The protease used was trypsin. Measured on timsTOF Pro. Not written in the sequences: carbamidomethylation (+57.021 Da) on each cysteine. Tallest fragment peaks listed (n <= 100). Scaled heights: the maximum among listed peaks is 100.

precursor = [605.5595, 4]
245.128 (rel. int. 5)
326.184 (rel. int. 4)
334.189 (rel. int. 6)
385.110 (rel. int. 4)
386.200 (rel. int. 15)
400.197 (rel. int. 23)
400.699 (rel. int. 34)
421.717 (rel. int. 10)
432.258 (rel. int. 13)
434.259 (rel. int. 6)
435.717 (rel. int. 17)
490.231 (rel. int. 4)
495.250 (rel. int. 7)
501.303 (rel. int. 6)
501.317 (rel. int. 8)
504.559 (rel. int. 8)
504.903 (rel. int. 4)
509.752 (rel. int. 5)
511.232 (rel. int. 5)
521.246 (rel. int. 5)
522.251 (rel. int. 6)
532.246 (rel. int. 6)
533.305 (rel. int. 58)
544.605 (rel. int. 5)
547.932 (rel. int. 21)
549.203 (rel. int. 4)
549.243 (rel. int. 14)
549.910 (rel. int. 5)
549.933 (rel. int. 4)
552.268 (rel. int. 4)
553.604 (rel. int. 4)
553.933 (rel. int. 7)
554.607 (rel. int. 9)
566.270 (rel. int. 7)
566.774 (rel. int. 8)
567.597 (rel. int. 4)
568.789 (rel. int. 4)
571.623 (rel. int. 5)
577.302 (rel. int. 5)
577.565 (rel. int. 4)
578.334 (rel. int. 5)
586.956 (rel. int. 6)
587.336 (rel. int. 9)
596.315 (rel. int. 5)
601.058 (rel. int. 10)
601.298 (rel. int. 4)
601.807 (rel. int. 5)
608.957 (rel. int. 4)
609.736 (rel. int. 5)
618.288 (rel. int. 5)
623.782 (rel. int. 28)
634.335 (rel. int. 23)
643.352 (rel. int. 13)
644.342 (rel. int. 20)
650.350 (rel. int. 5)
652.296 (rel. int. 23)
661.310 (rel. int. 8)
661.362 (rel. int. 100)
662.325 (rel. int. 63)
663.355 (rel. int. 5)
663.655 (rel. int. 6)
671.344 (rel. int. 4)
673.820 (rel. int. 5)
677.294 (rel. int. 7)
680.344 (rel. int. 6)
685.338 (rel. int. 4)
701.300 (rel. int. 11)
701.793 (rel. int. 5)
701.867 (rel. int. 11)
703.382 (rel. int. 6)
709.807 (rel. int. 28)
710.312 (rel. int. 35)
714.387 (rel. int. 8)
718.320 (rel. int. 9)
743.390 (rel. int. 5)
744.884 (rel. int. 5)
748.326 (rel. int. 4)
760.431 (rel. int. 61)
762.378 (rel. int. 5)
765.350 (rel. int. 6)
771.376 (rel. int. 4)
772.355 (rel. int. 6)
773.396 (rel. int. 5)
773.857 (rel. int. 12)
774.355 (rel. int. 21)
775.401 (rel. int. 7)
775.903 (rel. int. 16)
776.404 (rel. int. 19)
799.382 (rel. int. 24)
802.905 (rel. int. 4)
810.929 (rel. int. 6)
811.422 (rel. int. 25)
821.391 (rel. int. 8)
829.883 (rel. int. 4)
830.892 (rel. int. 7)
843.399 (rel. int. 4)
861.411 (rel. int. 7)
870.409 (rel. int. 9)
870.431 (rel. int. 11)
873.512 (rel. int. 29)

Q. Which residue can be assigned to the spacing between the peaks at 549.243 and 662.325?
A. Measured gap 113.082 versus residue mass 113.084: a match to leucine or isoleucine (L/I).

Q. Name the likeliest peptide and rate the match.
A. {"DRYNLHAFNDGDKLVQTVASR": "99%"}

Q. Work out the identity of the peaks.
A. {"y6": 661.362, "b5": 662.325, "y7": 760.431, "y5": 533.305, "b12(2+)+i": 710.312, "y8": 873.512, "b10(2+)": 623.782, "b12(2+)": 709.807, "b6": 799.382, "b6(2+)": 400.197, "a5": 634.335, "b11(2+)": 652.296, "b13(2+)+i": 774.355, "y6-NH3": 644.342, "b7(2+)": 435.717, "b4": 549.243, "y6-H2O": 643.352, "y4": 432.258, "b13(2+)": 773.857, "b12-NH3(2+)": 701.300, "y13(2+)": 701.867, "b7": 870.431, "prec-H2O(4+)": 601.058, "y11(2+)": 587.336, "b9(2+)+i": 566.774, "b14-H2O(2+)": 821.391, "y14(2+)": 775.401, "b14(3+)": 553.933, "b9(2+)": 566.270, "y9(2+)": 501.303, "b15(3+)": 586.956, "b13-NH3(2+)": 765.350, "y15(2+)": 810.929, "a4": 521.246, "y2-NH3": 245.128, "y11-H2O(2+)": 578.334, "prec-NH3(4+)": 601.298}

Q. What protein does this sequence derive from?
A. Probable beta-glucosidase G (EDS130_LOCUS3468, A0A813QZX2, Adineta ricciae), residues 485 to 505.

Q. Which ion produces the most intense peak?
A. The peak at m/z 661.362 comes from y6, that is, the last 6 residues (QTVASR), charge 1+.

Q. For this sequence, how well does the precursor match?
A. The deviation from the calculated m/z of 605.5583 is +2.0 ppm.